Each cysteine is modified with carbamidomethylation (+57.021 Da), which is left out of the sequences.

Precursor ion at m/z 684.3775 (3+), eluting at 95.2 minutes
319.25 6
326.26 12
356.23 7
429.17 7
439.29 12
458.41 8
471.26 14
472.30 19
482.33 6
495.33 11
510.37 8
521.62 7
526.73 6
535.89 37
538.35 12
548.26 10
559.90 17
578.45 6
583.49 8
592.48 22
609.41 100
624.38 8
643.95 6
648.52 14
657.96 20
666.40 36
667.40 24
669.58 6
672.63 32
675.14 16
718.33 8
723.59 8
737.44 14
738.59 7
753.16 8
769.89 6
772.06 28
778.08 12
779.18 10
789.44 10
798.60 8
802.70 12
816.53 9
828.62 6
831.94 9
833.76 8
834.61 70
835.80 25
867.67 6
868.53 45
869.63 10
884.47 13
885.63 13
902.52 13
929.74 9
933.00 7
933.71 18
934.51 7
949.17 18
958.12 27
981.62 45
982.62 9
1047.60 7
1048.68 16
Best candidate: K[Label:13C(6)15N(2)]GTTLPIDVHLMIENPEK[Label:13C(6)15N(2)]
Posterior probability: 99%
Calculated mass: 2050.1104 Da
Share of listed intensity explained: 63%
Backbone bonds with an ion: 14 of 17
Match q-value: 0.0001
Source protein: Ribulose-phosphate 3-epimerase (rpe, A0A0H3K7Q8)
Protein positions: 56-73
Organism: Staphylococcus aureus
Neutral mass: 2050.111 Da
Order not shown by the fragments: N15-P16, E17-K18
Explained peaks: 609.41 = y_10++ | 834.61 = b_8+ | 868.53 = y_7+ | 981.62 = y_8+ | 535.89 = b_10++ | 666.40 = y_11++ | 772.06 = y_13++ | 958.12 = y_17++ | 835.80 = b_8+ M+1 | 592.48 = b_11++ | 657.96 = b_12++ or y_11-H2O++ | 949.17 = b_17++ or y_17-H2O++ | 933.71 = b_9+ | 559.90 = y_9++ | 737.44 = y_6+ | 884.47 = b_16++ | 495.33 = y_4+ | 869.63 = y_7+ M+1 | 982.62 = y_8+ M+1 | 816.53 = b_8-H2O+ | 929.74 = y_16++ | 624.38 = y_5+ | 723.59 = y_12++ | 458.41 = b_9-H2O++ | 583.49 = b_11-H2O++ | 934.51 = b_9+ M+1 | 738.59 = y_6+ M+1 | 828.62 = y_14++ | 578.45 = a_6+

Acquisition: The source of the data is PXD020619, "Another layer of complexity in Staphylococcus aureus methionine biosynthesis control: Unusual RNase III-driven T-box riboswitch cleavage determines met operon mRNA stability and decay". Origin (species): Staphylococcus aureus subsp. aureus str. Newman. Digested with trypsin. Fragmentation by CID. Expect fragment mass errors of up to 0.5 m/z.